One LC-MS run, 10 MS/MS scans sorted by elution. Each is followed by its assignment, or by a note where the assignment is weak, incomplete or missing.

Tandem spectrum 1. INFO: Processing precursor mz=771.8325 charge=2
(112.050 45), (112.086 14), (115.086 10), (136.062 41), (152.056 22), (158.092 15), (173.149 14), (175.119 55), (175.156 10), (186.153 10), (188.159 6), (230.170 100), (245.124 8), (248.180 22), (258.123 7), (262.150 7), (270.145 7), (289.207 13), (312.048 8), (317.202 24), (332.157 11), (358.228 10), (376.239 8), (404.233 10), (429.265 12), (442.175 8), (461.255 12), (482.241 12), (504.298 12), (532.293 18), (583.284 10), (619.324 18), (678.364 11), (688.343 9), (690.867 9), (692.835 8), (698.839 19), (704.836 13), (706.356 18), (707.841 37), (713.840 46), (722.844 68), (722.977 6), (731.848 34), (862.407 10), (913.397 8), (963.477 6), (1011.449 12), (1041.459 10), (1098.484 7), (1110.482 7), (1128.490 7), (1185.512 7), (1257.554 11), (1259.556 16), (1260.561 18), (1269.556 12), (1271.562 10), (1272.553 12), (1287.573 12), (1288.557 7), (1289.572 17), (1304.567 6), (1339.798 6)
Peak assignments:
y1 175.119
y2 262.150
y5 583.284
b1 317.202
b2 404.233
b3 461.255
b4 532.293
b5 619.324
b6 706.356
y1-NH3 158.092
y2-NH3 245.124
y3-NH3 332.157
y9-H3PO4 913.397
y11-H3PO4 1041.459
y12-H3PO4 1128.490
b6-H2O 688.343
b8-H3PO4 862.407
a1 289.207
a2 376.239
a4 504.298
a6 678.364
precursor-H3PO4^2+ 722.844
imm R-NH3 112.086
cleaved tag 230.170
Candidate peptides:
#1 (tmt)-SSGASSSS(ph)FSSSR, 70%
#2 (tmt)-SSGASSS(ph)SFSSSR, 25%
Protein match: ATP-dependent RNA helicase DDX3X (DDX3X, O00571) | Protein positions: 605-617 | Organism: Homo sapiens

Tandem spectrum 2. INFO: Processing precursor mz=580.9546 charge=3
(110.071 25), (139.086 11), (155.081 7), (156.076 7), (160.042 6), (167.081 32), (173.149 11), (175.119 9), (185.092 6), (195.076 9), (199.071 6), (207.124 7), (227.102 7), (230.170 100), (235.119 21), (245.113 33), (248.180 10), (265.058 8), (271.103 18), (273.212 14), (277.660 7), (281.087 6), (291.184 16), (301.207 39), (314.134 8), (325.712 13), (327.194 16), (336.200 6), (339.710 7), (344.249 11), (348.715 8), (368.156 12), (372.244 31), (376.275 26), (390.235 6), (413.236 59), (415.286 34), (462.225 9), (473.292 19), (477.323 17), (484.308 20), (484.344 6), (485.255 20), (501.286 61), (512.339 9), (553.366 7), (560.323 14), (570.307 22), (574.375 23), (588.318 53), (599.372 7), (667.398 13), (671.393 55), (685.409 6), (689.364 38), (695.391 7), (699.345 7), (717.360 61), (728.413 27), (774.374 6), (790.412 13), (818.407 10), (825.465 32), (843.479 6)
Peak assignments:
y2 245.113
y6^2+ 462.225
b1 301.207
b2 372.244
b3 501.286
b4 588.318
b5 717.360
b6 818.407
y2-H2O 227.102
y3-H3PO4 314.134
y4-H3PO4 671.393
y4-H3PO4^2+ 336.200
y5-H3PO4 728.413
y6-H3PO4 825.465
y6-H3PO4^2+ 413.236
b4-H2O 570.307
b5-H2O 699.345
a1 273.212
a2 344.249
a3 473.292
a4 560.323
a5 689.364
a6 790.412
PG internal 155.081
S(ph)P internal 265.058
GK(tmt) internal 415.286
PGK(tmt) internal 512.339
cleaved tag 230.170
Candidate peptides:
#1 (tmt)-AAESETPGK(tmt)S(ph)PE, 99%
PTMs: a TMT 6/10/11-plex tag on the N-terminus, a TMT 6/10/11-plex tag on K9 and phosphorylation on S10 | Cleavages seen: 7 of 11 | Protein match: Ribosomal L1 domain-containing protein 1 (RSL1D1, O76021) | Protein positions: 418-429 | Organism: Homo sapiens

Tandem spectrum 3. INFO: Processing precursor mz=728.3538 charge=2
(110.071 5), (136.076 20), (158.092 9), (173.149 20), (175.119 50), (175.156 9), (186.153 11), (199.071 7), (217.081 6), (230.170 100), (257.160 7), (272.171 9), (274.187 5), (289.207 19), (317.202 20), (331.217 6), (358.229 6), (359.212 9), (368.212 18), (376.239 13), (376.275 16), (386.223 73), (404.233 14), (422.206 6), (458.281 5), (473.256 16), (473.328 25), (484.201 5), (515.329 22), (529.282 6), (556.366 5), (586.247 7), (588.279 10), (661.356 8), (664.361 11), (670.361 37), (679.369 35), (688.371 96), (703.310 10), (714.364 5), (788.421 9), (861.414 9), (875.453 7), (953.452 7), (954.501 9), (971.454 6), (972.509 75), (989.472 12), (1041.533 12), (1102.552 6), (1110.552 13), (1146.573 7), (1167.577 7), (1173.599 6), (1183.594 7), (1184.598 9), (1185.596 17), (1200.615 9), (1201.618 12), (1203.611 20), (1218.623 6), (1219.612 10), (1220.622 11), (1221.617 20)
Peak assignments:
y1 175.119
y2 274.187
y4 515.329
y7 788.421
y8 875.453
y9 972.509
b1 317.202
b2 484.201
y1-NH3 158.092
y2-NH3 257.160
y9-H2O 954.501
y10-H3PO4 1041.533
b2-H3PO4 386.223
b6-H3PO4 714.364
b8-H3PO4 971.454
a1 289.207
precursor-H3PO4^2+ 679.369
PSGSEQ internal 586.247
cleaved tag 230.170
Candidate peptides:
#1 (tmt)-SS(ph)PSGSEQLVR, 99%
PTMs: a TMT 6/10/11-plex tag on the N-terminus and phosphorylation on S2 | Cleavages seen: 7 of 10 | Protein match: Zinc finger protein 185 (ZNF185, O15231) | Protein positions: 452-462 | Organism: Homo sapiens

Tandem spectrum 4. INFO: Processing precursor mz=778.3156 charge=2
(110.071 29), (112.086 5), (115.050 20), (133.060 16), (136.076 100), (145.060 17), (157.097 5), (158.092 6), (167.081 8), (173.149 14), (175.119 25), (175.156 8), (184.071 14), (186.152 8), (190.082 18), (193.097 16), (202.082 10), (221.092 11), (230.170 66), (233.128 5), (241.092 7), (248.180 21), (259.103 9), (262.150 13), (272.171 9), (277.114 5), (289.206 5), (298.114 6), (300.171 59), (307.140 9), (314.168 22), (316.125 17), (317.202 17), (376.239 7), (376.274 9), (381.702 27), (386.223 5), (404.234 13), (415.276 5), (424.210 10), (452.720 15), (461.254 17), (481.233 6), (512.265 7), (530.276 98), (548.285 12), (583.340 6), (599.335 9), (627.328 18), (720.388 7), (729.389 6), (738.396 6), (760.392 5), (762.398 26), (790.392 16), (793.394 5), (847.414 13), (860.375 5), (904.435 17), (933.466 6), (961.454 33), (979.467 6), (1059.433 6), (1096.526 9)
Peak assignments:
y2 133.060
y3 190.082
y4 277.114
b1 317.202
b2 404.234
b3 461.254
b9 1059.433
y2-H2O 115.050
y4-H2O 259.103
y5-H2O 316.125
b2-H2O 386.223
b4-H3PO4 530.276
b5-H3PO4 627.328
b6-H3PO4 790.392
b7-H3PO4 847.414
b8-H3PO4 904.435
b9-H3PO4 961.454
a1 289.206
a2 376.239
SG internal 145.060
GSG-H2O internal 184.071
YG-CO internal 193.097
GSG internal 202.082
YG internal 221.092
imm Y 136.076
cleaved tag 230.170
Candidate peptides:
#1 (tmt)-SSGS(ph)PYGGGYGSGGG, 99%
PTMs: a TMT 6/10/11-plex tag on the N-terminus and phosphorylation on S4 | Cleavages seen: 7 of 14 | Protein match: Heterogeneous nuclear ribonucleoprotein A3 (HNRNPA3, P51991) | Protein positions: 355-369 | Organism: Homo sapiens

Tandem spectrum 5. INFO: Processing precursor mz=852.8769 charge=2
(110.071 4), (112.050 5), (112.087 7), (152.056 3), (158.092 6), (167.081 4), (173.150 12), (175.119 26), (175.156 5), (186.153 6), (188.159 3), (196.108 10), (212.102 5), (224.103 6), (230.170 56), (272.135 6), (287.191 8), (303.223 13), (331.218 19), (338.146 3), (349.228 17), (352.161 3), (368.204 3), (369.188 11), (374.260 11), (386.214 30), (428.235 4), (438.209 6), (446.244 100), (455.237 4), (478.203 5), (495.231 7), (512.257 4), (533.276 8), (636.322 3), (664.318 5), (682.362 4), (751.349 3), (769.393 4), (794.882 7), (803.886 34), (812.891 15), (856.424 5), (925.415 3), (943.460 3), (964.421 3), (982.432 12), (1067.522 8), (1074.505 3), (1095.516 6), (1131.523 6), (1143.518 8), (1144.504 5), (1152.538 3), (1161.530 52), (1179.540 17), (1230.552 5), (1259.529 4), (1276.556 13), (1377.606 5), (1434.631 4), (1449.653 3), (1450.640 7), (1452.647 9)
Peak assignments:
y1 175.119
y3 386.214
y12 1259.529
b1 331.218
y1-NH3 158.092
y2-NH3 272.135
y3-H2O 368.204
y3-NH3 369.188
y4-H3PO4 455.237
y5-H3PO4 512.257
y7-H3PO4 682.362
y8-H3PO4 769.393
y9-H3PO4 856.424
y10-H3PO4 943.460
y11-H3PO4 1074.505
y12-H3PO4 1161.530
b2-NH3 428.235
b8-NH3 964.421
a1 303.223
imm R-NH3 112.087
cleaved tag 230.170
Candidate peptides:
#1 (tmt)-TNSMSSSGLGS(ph)PNR selected as M+1, 70%
#2 (tmt)-TN(deam)S(ph)MSSSGLGSPNR, 5%

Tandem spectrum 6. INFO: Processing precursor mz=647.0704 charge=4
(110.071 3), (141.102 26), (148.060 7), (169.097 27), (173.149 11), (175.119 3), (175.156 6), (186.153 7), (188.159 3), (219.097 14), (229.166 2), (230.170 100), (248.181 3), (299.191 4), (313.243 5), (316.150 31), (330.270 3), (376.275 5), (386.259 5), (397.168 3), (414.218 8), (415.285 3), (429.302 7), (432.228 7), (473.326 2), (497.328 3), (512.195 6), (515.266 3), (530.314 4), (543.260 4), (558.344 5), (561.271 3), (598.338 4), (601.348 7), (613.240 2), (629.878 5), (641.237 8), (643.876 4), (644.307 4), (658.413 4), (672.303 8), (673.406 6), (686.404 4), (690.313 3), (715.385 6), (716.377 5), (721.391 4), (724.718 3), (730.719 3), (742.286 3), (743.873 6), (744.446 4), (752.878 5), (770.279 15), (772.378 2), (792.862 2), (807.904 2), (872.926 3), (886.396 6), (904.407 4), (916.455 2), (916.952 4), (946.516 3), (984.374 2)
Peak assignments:
y1 148.060
y2 219.097
y3 316.150
y4 673.406
y5 744.446
b1 397.168
b2 512.195
b3 641.237
b4 770.279
b6 984.374
b10^2+ 792.862
b2-H3PO4 414.218
b3-H3PO4 543.260
b4-H3PO4 672.303
b6-H3PO4 886.396
b10-H3PO4^2+ 743.873
b11-H3PO4^2+ 772.378
b12-H3PO4^2+ 807.904
a3 613.240
a4 742.286
DGK(tmt) internal 530.314
EAK(tmt) internal 558.344
DGK(tmt)A internal 601.348
cleaved tag 230.170
Candidate peptides:
#1 (tmt)-S(ph)DEEVDGK(tmt)ADGAEAK(tmt)PAE, 99%
PTMs: a TMT 6/10/11-plex tag on the N-terminus, phosphorylation on S1, a TMT 6/10/11-plex tag on K8 and a TMT 6/10/11-plex tag on K15 | Cleavages seen: 11 of 17 | Protein match: Myosin-9 (MYH9, P35579) | Protein positions: 1943-1960 | Organism: Homo sapiens

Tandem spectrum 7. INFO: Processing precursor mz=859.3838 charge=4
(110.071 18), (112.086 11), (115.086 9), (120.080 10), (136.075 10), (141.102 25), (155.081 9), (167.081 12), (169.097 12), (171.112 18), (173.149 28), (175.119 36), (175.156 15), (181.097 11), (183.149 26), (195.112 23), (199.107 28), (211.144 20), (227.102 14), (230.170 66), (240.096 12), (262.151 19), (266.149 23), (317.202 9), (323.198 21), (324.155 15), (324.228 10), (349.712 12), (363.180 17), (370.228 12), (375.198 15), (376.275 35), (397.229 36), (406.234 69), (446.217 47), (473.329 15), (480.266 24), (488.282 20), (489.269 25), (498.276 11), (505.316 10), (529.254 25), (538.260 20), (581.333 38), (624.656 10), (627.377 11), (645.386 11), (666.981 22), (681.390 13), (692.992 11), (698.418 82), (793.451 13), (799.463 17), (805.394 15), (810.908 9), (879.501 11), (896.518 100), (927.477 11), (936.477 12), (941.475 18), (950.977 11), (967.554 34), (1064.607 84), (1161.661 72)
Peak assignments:
y1 175.119
y3 375.198
y4 488.282
y6 698.418
y6^2+ 349.712
y7 799.463
y8 896.518
y9 967.554
y10 1064.607
y11 1161.661
y11^2+ 581.333
b1 317.202
b4 645.386
b4^2+ 323.198
y6-NH3 681.390
b2-H2O 370.228
b4-H2O 627.377
b6-H3PO4^2+ 406.234
b6-H2O^2+ 446.217
b8-H3PO4^2+ 538.260
PA-CO internal 141.102
GP internal 155.081
PA internal 169.097
PT-CO internal 171.112
PT-H2O internal 181.097
PL-CO internal 183.149
PP internal 195.112
PT internal 199.107
PL internal 211.144
PE internal 227.102
PPA internal 266.149
PEP internal 324.155
PLL internal 324.228
imm R-NH3 112.086
cleaved tag 230.170
Candidate peptides:
#1 (tmt)-SATRPS(ph)PS(ph)PERS(ph)S(ph)TGPEPPAPTPLLAER, 35%
#2 (tmt)-SATRPS(ph)PS(ph)PERSS(ph)T(ph)GPEPPAPTPLLAER, 25%
#3 (tmt)-SATRPS(ph)PS(ph)PERS(ph)ST(ph)GPEPPAPTPLLAER, 25%
#4 (tmt)-SATRPS(ph)PSPERS(ph)S(ph)T(ph)GPEPPAPTPLLAER, 5%
Protein match: Serine/arginine repetitive matrix protein 2 (SRRM2, Q9UQ35) | Protein positions: 346-373 | Organism: Homo sapiens

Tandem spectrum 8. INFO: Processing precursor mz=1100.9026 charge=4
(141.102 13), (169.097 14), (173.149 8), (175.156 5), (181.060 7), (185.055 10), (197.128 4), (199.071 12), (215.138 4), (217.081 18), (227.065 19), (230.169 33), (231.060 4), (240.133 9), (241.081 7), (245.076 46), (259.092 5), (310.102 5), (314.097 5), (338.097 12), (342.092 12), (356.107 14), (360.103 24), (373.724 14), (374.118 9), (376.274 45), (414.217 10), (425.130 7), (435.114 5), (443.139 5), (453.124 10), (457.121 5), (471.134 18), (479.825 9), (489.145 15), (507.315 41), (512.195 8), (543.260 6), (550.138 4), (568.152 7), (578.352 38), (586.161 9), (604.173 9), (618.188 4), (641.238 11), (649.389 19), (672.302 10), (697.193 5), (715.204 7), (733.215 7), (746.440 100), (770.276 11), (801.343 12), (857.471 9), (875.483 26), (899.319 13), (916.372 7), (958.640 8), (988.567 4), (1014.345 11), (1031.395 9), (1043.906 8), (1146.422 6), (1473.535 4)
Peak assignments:
y1 376.274
y2 507.315
y3 578.352
y4 649.389
y5 746.440
y5^2+ 373.724
y6 875.483
y7 988.567
b2 512.195
b6 1014.345
y6-H2O 857.471
b2-H3PO4 414.217
b6-H3PO4 916.372
b7-H3PO4 1031.395
b8-H3PO4 1146.422
PA-CO internal 141.102
PA internal 169.097
SE-H2O internal 199.071
SE internal 217.081
DE-H2O internal 227.065
DD internal 231.060
PAA internal 240.133
EE-H2O internal 241.081
DE internal 245.076
EE internal 259.092
EDD-H2O internal 342.092
DEE-H2O internal 356.107
EDD internal 360.103
DEE internal 374.118
EEDD internal 489.145
cleaved tag 230.169
Candidate peptides:
#1 (tmt)-DS(ph)DEEEDDDSEEDEEDDEDEDEDEDEIEPAAMK(tmt), 90%
PTMs: a TMT 6/10/11-plex tag on the N-terminus, phosphorylation on S2 and a TMT 6/10/11-plex tag on K33 | Cleavages seen: 9 of 32 | Protein match: Nucleolin (NCL, P19338) | Protein positions: 144-176 | Organism: Homo sapiens

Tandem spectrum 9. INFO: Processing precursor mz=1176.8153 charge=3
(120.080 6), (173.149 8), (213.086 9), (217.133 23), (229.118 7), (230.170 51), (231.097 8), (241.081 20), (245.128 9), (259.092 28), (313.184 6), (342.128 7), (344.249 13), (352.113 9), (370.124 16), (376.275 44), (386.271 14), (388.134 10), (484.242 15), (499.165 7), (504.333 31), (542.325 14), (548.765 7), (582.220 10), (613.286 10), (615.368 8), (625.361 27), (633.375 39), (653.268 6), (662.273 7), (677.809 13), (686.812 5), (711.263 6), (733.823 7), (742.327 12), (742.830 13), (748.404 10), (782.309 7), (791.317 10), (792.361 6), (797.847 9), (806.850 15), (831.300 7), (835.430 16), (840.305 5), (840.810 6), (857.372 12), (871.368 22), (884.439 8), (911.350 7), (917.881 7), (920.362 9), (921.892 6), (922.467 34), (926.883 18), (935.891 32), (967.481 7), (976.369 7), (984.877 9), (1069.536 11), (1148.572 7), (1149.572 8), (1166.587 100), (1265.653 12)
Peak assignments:
y1 376.275
y2 504.333
y3 633.375
y4 748.404
y5 835.430
y6 922.467
y7 1069.536
y8 1166.587
y9 1265.653
b1 386.271
y3-H2O 615.368
y8-H2O 1148.572
b3-H3PO4 542.325
b8-H3PO4^2+ 582.220
b10-H3PO4^2+ 711.263
b12-H3PO4^2+ 840.305
PF-CO internal 217.133
EV internal 229.118
EE-CO internal 231.097
EE-H2O internal 241.081
PF internal 245.128
EE internal 259.092
EEE-H2O internal 370.124
EEE internal 388.134
imm F 120.080
cleaved tag 230.170
b12-H3PO4^2+ isotope 840.810
y8-H2O isotope 1149.572
Candidate peptides:
#1 (tmt)-RSS(ph)TS(ph)GDT(ph)EEEEEEEVVPFSSDEQK(tmt), 25%
#2 (tmt)-RS(ph)STS(ph)GDT(ph)EEEEEEEVVPFSSDEQK(tmt), 15%
#3 (tmt)-RSS(ph)T(ph)SGDT(ph)EEEEEEEVVPFSSDEQK(tmt), 15%
#4 (tmt)-RSS(ph)T(ph)S(ph)GDTEEEEEEEVVPFSSDEQK(tmt), 10%

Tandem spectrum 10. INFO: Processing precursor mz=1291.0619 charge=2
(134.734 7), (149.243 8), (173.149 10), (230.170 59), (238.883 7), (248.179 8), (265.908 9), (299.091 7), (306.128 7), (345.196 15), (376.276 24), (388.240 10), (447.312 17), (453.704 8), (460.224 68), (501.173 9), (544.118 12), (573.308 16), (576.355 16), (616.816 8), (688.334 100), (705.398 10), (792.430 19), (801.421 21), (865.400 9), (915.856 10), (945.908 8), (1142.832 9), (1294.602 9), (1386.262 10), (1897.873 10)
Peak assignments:
y1 376.276
y2 447.312
y3 576.355
y4 705.398
y5 792.430
b1 345.196
b2 460.224
b3 573.308
b4 688.334
b5 801.421
cleaved tag 230.170
Candidate peptides:
#1 (tmt)-DDIDLFGS(ph)DDEEESEEAK(tmt), 98%
PTMs: a TMT 6/10/11-plex tag on the N-terminus, phosphorylation on S8 and a TMT 6/10/11-plex tag on K18 | Cleavages seen: 10 of 17 | Protein match: Elongation factor 1-beta (EEF1B2, P24534) | Protein positions: 99-116 | Organism: Homo sapiens

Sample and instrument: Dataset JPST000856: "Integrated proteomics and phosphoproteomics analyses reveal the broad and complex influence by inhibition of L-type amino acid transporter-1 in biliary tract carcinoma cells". The biological source of the sample is Homo sapiens. Protein cleavage by trypsin. The instrument was Q Exactive.